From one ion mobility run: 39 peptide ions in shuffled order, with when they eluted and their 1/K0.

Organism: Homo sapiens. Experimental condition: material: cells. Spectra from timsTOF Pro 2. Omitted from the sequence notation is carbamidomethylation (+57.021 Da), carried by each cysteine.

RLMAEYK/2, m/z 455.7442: 32.5 min, 1/K0 0.802
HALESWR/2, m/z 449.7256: 35.8 min, 1/K0 0.788
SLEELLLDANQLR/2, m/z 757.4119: 102.5 min, 1/K0 1.007
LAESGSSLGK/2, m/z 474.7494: 32.6 min, 1/K0 0.806
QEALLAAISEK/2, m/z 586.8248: 73.3 min, 1/K0 0.876
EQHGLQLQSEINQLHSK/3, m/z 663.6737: 60.4 min, 1/K0 0.899
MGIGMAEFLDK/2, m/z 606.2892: 90.9 min, 1/K0 0.895
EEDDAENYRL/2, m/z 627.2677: 52.8 min, 1/K0 0.878
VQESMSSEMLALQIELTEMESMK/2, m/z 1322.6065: 112.8 min, 1/K0 1.343
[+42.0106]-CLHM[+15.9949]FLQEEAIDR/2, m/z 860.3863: 45.0 min, 1/K0 0.998
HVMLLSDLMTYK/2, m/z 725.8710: 91.9 min, 1/K0 0.962
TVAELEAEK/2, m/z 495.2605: 39.9 min, 1/K0 0.810
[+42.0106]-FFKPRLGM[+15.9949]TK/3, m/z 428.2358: 37.5 min, 1/K0 0.738
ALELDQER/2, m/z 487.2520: 42.9 min, 1/K0 0.822
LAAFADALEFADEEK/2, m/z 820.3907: 98.1 min, 1/K0 1.033
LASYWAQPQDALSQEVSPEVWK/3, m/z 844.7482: 100.6 min, 1/K0 1.029
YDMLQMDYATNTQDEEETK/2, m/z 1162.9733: 80.9 min, 1/K0 1.218
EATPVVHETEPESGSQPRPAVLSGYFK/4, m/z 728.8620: 74.5 min, 1/K0 0.911
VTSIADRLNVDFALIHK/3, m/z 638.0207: 89.6 min, 1/K0 0.888
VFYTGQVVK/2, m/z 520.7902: 53.7 min, 1/K0 0.827
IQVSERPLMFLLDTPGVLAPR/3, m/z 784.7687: 108.4 min, 1/K0 0.931
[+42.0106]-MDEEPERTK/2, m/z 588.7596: 38.0 min, 1/K0 0.877
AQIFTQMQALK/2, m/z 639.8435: 74.5 min, 1/K0 0.937
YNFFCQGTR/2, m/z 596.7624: 63.0 min, 1/K0 0.869
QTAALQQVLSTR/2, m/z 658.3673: 66.0 min, 1/K0 0.926
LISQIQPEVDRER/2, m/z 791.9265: 52.8 min, 1/K0 1.015
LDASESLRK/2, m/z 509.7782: 33.1 min, 1/K0 0.836
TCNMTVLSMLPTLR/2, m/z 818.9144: 102.8 min, 1/K0 1.025
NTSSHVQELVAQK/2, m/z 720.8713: 39.5 min, 1/K0 0.990
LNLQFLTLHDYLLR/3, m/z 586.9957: 104.3 min, 1/K0 0.867
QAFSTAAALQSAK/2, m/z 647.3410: 55.9 min, 1/K0 0.923
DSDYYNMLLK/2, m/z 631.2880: 86.6 min, 1/K0 0.921
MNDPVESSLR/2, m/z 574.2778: 53.6 min, 1/K0 0.856
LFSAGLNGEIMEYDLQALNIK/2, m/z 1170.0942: 110.2 min, 1/K0 1.227
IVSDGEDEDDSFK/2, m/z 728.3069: 48.2 min, 1/K0 0.965
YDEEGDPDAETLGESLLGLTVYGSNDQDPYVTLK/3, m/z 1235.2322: 113.0 min, 1/K0 1.103
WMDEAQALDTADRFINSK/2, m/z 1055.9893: 97.5 min, 1/K0 1.237
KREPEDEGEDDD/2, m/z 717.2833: 11.3 min, 1/K0 0.914
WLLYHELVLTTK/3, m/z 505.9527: 91.6 min, 1/K0 0.746